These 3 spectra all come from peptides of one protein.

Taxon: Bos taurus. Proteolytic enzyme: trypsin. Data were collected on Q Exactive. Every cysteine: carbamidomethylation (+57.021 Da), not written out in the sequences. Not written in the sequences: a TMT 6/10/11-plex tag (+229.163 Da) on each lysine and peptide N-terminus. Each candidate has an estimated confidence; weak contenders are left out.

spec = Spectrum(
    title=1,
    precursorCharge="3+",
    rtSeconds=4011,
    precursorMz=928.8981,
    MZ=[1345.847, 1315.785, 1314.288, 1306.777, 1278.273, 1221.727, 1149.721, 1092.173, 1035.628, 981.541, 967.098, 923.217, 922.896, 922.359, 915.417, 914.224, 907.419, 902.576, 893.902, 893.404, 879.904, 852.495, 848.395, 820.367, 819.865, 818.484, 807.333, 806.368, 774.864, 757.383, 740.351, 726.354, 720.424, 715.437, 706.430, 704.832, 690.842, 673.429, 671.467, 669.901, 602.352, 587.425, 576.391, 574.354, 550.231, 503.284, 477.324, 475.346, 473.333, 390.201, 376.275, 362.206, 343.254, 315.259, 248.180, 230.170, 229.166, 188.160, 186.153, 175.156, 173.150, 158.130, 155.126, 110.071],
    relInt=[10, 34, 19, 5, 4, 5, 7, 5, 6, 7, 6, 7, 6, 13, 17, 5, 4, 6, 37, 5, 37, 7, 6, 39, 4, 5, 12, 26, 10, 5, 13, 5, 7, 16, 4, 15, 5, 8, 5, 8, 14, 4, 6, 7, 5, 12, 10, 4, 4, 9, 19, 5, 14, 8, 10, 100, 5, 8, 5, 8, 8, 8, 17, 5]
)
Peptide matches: {"LCVLHEKTPVSEKVTK": 0.99}
Matched peaks: 230.170 is tag ion, 376.275 is y(1), 715.437 is b(4), 602.352 is b(3), 343.254 is b(1), 503.284 is b(2), 1345.847 is y(8), 477.324 is y(2), 673.429 is y(8) 2+, 315.259 is a(1), 669.901 is b(7) 2+, 720.424 is b(8) 2+, 923.217 is prec-NH3 3+, 852.495 is b(5), 574.354 is a(3), 981.541 is b(6), 1149.721 is y(6), 902.576 is y(10) 2+, 922.896 is prec-H2O 3+, 1035.628 is y(12) 2+, 967.098 is y(11) 2+, 576.391 is y(3), 1221.727 is y(15) 2+, 110.071 is imm. H, 1092.173 is y(13) 2+, 818.484 is b(10) 2+

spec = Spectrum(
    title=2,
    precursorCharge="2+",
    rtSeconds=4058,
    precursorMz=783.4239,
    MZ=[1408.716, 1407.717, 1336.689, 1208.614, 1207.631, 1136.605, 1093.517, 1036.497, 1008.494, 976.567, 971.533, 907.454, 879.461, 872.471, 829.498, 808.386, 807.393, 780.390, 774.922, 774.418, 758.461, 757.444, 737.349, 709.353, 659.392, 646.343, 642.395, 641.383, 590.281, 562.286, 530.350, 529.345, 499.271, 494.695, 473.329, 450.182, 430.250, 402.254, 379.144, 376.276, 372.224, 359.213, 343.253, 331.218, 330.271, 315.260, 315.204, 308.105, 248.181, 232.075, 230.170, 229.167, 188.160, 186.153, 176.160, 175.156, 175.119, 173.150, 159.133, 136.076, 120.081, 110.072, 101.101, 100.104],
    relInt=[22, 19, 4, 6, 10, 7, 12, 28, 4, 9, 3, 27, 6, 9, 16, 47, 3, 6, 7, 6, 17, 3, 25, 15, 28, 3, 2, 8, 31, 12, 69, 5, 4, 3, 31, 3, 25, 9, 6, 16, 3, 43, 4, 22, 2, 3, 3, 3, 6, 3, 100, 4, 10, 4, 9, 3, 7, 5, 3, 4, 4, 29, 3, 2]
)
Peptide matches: {"EACFAVEGPK": 0.99}
Matched peaks: 230.170 is tag ion, 530.350 is y(3), 808.386 is b(5), 359.213 is b(1), 473.329 is y(2), 590.281 is b(3), 1036.497 is b(7), 659.392 is y(4), 907.454 is b(6), 430.250 is b(2), 737.349 is b(4), 331.218 is a(1), 758.461 is y(5), 376.276 is y(1), 829.498 is y(6), 709.353 is a(4), 562.286 is a(3), 1093.517 is b(8), 1207.631 is y(9), 402.254 is a(2), 976.567 is y(7), 641.383 is y(4)-H2O, 774.922 is prec-H2O 2+ M+1, 1136.605 is y(8), 774.418 is prec-H2O 2+, 379.144 is internal-ACF, 780.390 is a(5), 879.461 is a(6), 120.081 is imm. F, 308.105 is internal-CF, 450.182 is internal-ACFA, 232.075 is internal-AC

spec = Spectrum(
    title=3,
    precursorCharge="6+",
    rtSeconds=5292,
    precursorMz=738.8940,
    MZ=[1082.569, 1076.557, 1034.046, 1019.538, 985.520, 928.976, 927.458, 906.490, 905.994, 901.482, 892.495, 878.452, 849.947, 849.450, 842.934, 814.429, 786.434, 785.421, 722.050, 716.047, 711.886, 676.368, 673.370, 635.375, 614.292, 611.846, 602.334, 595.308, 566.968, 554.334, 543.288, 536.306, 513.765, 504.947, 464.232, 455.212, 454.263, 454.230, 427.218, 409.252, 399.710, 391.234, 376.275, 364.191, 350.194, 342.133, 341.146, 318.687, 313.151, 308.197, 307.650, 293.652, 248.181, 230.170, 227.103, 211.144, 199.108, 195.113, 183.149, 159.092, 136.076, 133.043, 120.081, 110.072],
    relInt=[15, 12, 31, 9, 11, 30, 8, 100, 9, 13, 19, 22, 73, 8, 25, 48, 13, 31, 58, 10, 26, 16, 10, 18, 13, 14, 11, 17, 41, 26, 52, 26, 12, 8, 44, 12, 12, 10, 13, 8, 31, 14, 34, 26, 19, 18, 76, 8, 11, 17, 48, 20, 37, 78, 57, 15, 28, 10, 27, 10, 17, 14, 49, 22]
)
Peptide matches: {"SHCIAEVEKDAIPENLPPLTADFAEDKDVCK": 0.99}
Matched peaks: 906.490 is b(12) 2+, 230.170 is tag ion, 341.146 is internal-PEN, 849.947 is b(11) 2+, 722.050 is y(15) 3+, 227.103 is internal-PE, 543.288 is b(10) 3+, 120.081 is imm. F, 814.429 is b(10) 2+, 307.650 is b(3) 2+, 464.232 is b(6) 2+, 566.968 is b(11) 3+, 376.275 is y(1), 1034.046 is y(14) 2+, 399.710 is b(5) 2+, 785.421 is y(9) 2+, 928.976 is y(12) 2+, 199.108 is internal-PE-CO, 183.149 is internal-IP-CO, 711.886 is y(8) 2+, 536.306 is y(2), 554.334 is y(5) 2+, 364.191 is b(4) 2+, 842.934 is y(10) 2+, 878.452 is y(11) 2+, 110.072 is imm. H, 635.375 is y(3), 308.197 is internal-LPP, 595.308 is internal-PPLTAD, 676.368 is y(7) 2+, 211.144 is internal-IP, 1082.569 is y(15) 2+, 133.043 is imm. C(cam), 611.846 is y(6) 2+, 614.292 is b(3), 454.263 is b(2), 1076.557 is b(15) 2+, 513.765 is b(7) 2+, 602.334 is internal-EKD, 985.520 is y(13) 2+, 454.230 is internal-IPEN, 673.370 is internal-EKDA, 195.113 is internal-PP, 1019.538 is b(14) 2+, 927.458 is b(6), 504.947 is b(9) 3+

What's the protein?
Albumin (ALB, P02769).

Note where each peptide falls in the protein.
SHCIAEVEKDAIPENLPPLTADFAEDKDVCK (310-340), LCVLHEKTPVSEKVTK (483-498), EACFAVEGPK (588-597).

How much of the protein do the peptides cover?
covered=57; length=607 residues; coverage=9%